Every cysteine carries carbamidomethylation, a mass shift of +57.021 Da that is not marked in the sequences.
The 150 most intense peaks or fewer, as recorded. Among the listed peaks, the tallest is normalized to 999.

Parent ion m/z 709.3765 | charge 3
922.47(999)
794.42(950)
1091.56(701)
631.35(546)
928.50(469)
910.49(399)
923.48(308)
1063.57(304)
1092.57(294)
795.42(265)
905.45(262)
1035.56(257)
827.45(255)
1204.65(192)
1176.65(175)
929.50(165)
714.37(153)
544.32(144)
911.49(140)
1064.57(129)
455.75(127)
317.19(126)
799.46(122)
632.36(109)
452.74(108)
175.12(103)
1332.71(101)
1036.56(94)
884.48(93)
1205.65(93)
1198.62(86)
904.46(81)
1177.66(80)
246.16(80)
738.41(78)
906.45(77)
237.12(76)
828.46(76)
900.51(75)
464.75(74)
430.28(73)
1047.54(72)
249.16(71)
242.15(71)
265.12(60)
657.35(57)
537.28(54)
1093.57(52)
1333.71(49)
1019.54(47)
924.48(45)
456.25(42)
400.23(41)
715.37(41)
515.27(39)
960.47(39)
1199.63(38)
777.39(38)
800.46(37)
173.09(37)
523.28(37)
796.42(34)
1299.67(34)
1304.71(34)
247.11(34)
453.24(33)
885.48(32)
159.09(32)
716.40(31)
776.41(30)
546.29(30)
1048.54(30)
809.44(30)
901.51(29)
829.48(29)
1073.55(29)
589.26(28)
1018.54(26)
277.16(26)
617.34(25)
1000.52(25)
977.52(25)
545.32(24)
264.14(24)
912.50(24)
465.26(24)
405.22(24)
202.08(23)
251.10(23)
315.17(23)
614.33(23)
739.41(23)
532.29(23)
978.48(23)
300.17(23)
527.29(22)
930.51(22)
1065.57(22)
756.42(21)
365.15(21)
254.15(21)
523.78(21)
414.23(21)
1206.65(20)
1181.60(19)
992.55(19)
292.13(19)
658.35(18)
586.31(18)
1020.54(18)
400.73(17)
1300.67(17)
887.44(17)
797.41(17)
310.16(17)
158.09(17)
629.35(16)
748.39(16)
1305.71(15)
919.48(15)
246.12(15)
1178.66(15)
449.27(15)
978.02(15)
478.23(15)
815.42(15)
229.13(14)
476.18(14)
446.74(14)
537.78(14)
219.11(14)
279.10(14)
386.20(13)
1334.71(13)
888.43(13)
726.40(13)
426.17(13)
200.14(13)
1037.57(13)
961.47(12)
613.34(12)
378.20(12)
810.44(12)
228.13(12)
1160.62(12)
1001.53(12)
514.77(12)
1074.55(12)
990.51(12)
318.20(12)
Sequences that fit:
1. TAWRAAGITYIQYSNIAAR, probability 0.99
Modifications: none
Chemical formula: C96H148N28O27
Mass error: +0.4 ppm
Intensity explained: 90%
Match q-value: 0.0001
Protein: Protein stunted (sun, Q9VXN2)
Measured neutral mass: 2125.108 Da
Labelled peaks: 175.12 [y1], 246.16 [y2], 317.19 [y3], 430.28 [y4], 544.32 [y5], 631.35 [y6], 794.42 [y7], 922.47 [y8], 1035.56 [y9], 1198.62 [y10], 1299.67 [y11], 884.48 [y16^2+], 977.52 [y17^2+], 173.09 [b2], 515.27 [b4], 586.31 [b5], 657.35 [b6], 714.37 [b7], 827.45 [b8], 414.23 [b8^2+], 928.50 [b9], 464.75 [b9^2+], 1091.56 [b10], 546.29 [b10^2+], 1204.65 [b11], 1332.71 [b12], 748.39 [b13^2+], 158.09 [y1-NH3], 229.13 [y2-NH3], 300.17 [y3-NH3], 527.29 [y5-NH3], 613.34 [y6-H2O], 614.33 [y6-NH3], 776.41 [y7-H2O], 777.39 [y7-NH3], 904.46 [y8-H2O], 905.45 [y8-NH3], 452.74 [y8-H2O^2+], 1018.54 [y9-NH3], 1181.60 [y10-NH3], 809.44 [b8-H2O], 910.49 [b9-H2O], 455.75 [b9-H2O^2+], 1073.55 [b10-H2O], 537.28 [b10-H2O^2+], 629.35 [a6], 799.46 [a8], 900.51 [a9], 1176.65 [a11], 1304.71 [a12], 1063.57 [precursor^2+], 200.14 [NI-CO internal], 202.08 [SN internal], 228.13 [NI internal], 237.12 [TY-CO internal], 242.15 [IQ internal], 247.11 [TY-H2O internal], 249.16 [YI-CO internal], 251.10 [YS internal], 264.14 [QY-CO internal], 265.12 [TY internal], 277.16 [YI internal], 292.13 [QY internal], 315.17 [SNI internal], 365.15 [YSN internal], 378.20 [ITY internal], 386.20 [SNIA internal], 478.23 [YSNI internal], 159.09 [Imm-W], 318.20 [y3 isotope], 453.24 [y8-H2O^2+ isotope], 456.25 [b9-H2O^2+ isotope], 465.26 [b9^2+ isotope], 537.78 [b10-H2O^2+ isotope], 545.32 [y5 isotope], 632.36 [y6 isotope], 658.35 [b6 isotope], 715.37 [b7 isotope], 795.42 [y7 isotope], 796.42 [y7 2nd isotope], 800.46 [a8 isotope], 828.46 [b8 isotope], 901.51 [a9 isotope], 906.45 [y8-NH3 isotope], 911.49 [b9-H2O isotope], 912.50 [b9-H2O 2nd isotope], 923.48 [y8 isotope], 924.48 [y8 2nd isotope], 929.50 [b9 isotope], 930.51 [b9 2nd isotope], 978.02 [y17^2+ isotope], 1036.56 [y9 isotope], 1037.57 [y9 2nd isotope], 1074.55 [b10-H2O isotope], 1092.57 [b10 isotope], 1093.57 [b10 2nd isotope], 1177.66 [a11 isotope], 1178.66 [a11 2nd isotope], 1199.63 [y10 isotope], 1205.65 [b11 isotope], 1206.65 [b11 2nd isotope], 1300.67 [y11 isotope], 1305.71 [a12 isotope], 1333.71 [b12 isotope], 1334.71 [b12 2nd isotope]

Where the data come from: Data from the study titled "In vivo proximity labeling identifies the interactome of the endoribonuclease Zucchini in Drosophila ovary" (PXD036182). The sample was obtained from Drosophila melanogaster. Sample conditions: material: ovary; genotype: transgenic Zucchini-TurboID; treatment: bait: Zucchini-TurboID; extract: streptavidin-enriched biotinylated peptides. Enzyme used for proteolysis: trypsin. Instrument: Orbitrap Eclipse (fragmentation by HCD).